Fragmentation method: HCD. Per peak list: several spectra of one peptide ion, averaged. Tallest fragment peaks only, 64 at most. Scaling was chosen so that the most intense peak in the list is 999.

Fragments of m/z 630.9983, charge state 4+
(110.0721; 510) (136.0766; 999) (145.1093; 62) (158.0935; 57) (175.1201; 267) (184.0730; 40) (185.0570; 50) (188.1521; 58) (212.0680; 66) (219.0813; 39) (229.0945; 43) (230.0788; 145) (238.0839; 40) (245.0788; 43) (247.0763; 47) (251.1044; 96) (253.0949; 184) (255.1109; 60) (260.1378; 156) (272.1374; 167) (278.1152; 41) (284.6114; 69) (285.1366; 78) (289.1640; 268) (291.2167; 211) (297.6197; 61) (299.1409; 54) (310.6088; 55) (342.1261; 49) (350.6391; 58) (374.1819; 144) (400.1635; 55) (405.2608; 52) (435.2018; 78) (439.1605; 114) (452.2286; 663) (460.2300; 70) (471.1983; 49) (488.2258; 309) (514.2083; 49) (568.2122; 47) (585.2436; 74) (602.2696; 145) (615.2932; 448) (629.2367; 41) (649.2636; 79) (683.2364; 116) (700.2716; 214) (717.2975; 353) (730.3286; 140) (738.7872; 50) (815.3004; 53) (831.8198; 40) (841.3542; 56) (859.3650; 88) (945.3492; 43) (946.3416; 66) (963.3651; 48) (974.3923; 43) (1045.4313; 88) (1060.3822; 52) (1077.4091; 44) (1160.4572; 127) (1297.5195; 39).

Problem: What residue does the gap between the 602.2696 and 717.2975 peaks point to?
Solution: Gap: 115.0279 | Match: aspartate (D) | Residue mass: 115.0269

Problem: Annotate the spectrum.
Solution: 136.0766 imm(Y); 452.2286 y3; 110.0721 imm(H); 615.2932 y4; 717.2975 b5; 488.2258 b3; 289.1640 y2; 175.1201 y1; 700.2716 b5-NH3; 253.0949 int. HD; 272.1374 y2-NH3; 260.1378 b1; 230.0788 int. ND; 602.2696 b4; 374.1819 b2; 1160.4572 y9; 439.1605 int. HDAD; 859.3650 y6; 1045.4313 y8; 649.2636 y10++; 285.1366 int. FH; 435.2018 y3-NH3; 585.2436 b4-NH3; 460.2300 a3; 946.3416 b7-NH3; 145.1093 tag ion; 158.0935 y1-NH3; 841.3542 y6-H2O; 400.1635 int. FHD; 1060.3822 b8-NH3; 738.7872 b11++; 471.1983 b3-NH3; 514.2083 y8-H2O++; 963.3651 b7; 247.0763 int. DM; 1077.4091 b8; 974.3923 y7; 945.3492 b7-H2O; 245.0788 int. DE; 229.0945 int. NN; 278.1152 int. YN; 831.8198 b13++; 219.0813 int. DM-CO; 1297.5195 y10

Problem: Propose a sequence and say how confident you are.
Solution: (itraq4)-DNNNDMDNFHDADEDYYNR, 99%

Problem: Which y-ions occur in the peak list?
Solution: y1, y2, y3, y4, y6, y7, y8, y9 and y10.